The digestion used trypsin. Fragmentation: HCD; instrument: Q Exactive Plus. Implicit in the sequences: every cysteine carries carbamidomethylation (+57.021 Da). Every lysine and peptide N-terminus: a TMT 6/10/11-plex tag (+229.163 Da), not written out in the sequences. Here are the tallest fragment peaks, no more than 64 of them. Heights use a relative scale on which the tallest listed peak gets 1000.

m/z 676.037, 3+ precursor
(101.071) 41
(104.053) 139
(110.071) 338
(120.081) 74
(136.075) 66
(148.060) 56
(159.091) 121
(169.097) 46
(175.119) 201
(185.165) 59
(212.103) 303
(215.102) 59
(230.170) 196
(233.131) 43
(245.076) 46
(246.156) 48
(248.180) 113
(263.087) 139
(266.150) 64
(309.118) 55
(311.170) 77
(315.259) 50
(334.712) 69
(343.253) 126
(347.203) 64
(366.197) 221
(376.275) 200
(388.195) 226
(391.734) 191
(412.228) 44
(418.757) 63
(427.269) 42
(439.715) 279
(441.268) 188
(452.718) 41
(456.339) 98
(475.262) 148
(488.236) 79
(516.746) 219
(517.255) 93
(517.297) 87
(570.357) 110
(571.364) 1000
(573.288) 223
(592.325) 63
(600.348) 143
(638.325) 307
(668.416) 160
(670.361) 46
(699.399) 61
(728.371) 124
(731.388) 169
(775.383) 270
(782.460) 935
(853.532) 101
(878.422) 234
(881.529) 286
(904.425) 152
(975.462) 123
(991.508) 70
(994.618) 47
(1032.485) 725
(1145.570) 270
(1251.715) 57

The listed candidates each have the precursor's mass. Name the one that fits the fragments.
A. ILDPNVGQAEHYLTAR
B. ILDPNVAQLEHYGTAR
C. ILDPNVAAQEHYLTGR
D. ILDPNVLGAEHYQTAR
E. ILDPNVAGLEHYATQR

Choose D, ILDPNVLGAEHYQTAR. b and y ions matched: 12 for A, 12 for B, 10 for C, 24 for D and 17 for E.

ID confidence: 99%
Ion assignments:
mz,ion
175.12,y1
246.16,y2
347.20,y3
475.26,y4
638.33,y5
775.38,y6
388.20,y6²⁺
904.43,y7
452.72,y7²⁺
975.46,y8
488.24,y8²⁺
1032.49,y9
516.75,y9²⁺
1145.57,y10
573.29,y10²⁺
728.37,y13²⁺
343.25,b1
456.34,b2
571.36,b3
668.42,b4
782.46,b5
881.53,b6
994.62,b7
1251.72,b10
315.26,a1
853.53,a6
670.36,prec-NH3³⁺
212.10,internal PN
311.17,internal PNV
101.07,immonium Q
110.07,immonium H
136.08,immonium Y
230.17,intact tag